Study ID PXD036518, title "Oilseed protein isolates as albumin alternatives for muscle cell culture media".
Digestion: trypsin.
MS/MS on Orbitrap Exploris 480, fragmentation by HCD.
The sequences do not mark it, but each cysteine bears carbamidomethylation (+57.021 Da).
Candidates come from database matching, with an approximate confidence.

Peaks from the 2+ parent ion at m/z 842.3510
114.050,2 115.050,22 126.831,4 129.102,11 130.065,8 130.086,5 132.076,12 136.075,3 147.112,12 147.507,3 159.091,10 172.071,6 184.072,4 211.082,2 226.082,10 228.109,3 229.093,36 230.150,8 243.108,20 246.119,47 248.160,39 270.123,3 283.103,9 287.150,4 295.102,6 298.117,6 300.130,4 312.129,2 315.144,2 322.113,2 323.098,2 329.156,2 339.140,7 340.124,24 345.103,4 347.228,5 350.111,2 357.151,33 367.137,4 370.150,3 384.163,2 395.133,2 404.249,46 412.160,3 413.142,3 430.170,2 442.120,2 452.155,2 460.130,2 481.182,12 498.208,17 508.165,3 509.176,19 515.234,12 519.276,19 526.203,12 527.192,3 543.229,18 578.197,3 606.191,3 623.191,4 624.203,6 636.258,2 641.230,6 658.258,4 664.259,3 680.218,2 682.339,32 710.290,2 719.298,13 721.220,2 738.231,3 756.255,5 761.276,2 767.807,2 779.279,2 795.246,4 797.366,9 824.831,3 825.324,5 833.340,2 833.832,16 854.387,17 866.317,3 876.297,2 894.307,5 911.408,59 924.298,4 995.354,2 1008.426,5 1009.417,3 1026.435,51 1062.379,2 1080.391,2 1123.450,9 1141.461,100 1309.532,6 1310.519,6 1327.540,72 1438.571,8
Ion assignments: y1 +K (147.11), y2 +T (248.16), y3 +V (347.23), y4 +G (404.25), y5 +D (519.28), y6 +Y (682.34), y7 +D (797.37), y8 +G (854.39), y9 +G (911.41), y10 +D (1026.44), y11 +D (1141.46), y12 +W (1327.54), b2 +GG (115.05), b3 +N (229.09), b4 +Q (357.15), b5 +W (543.23), b6 +D (658.26), y1-H2O (129.10), y1-NH3 (130.09), y2-H2O (230.15), y10-H2O (1008.43), y10-NH3 (1009.42), y11-H2O (1123.45), y12-H2O (1309.53), y12-NH3 (1310.52), y13-NH3 (1438.57), y13-H2O(2+) (719.30), b3-H2O (211.08), b4-H2O (339.14), b4-NH3 (340.12), b5-NH3 (526.20), b6-NH3 (641.23), b7-NH3 (756.26), a4 (329.16), a5 (515.23), p-H2O(2+) (833.34), p-NH3(2+) (833.83), internal GN (172.07), internal NQ (243.11), internal QW-CO (287.15), internal GNQ (300.13), internal QW (315.14), internal DDGG (345.10), internal QWD (430.17), immonium Y (136.08), immonium W (159.09)
Best candidate: GGNQWDDGGDYDGVTK, 99%
Modifications: none
Monoisotopic mass: 1682.6809 Da
Mass error: +3.9 ppm
Explained intensity: 74%
Cleavages seen: 14 of 15
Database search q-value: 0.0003
Precursor neutral mass: 1682.687 Da
Order taken from the database: none